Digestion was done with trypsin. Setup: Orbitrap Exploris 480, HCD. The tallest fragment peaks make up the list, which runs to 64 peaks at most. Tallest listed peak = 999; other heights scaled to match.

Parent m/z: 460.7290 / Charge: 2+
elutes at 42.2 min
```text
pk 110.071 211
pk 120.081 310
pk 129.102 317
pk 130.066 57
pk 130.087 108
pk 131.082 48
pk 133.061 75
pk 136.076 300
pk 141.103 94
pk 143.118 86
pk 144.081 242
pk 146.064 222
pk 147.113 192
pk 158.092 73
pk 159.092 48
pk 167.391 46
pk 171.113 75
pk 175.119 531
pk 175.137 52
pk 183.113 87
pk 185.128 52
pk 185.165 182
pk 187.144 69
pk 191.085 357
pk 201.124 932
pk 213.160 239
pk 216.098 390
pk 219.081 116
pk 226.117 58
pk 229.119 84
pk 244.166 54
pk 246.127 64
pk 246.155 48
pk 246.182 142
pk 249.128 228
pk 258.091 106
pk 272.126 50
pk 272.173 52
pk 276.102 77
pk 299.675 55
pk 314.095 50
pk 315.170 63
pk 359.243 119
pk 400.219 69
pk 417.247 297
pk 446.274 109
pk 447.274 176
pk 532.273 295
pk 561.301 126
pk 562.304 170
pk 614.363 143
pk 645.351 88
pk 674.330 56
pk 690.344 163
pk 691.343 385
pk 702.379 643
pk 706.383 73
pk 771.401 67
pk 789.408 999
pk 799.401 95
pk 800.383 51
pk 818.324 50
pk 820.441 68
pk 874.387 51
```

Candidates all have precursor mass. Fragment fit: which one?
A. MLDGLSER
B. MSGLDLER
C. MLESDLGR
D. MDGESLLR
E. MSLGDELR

B; MSGLDLER.

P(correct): 99%
Interpreted peaks:
789.408  y(7)
702.379  y(6)
175.119  y(1)
191.085  a(2)
417.247  y(3)
532.273  y(4)
219.081  b(2)
258.091  b(3)-H2O
645.351  y(5)
276.102  b(3)
158.092  y(1)-NH3
400.219  y(3)-NH3
771.401  y(7)-H2O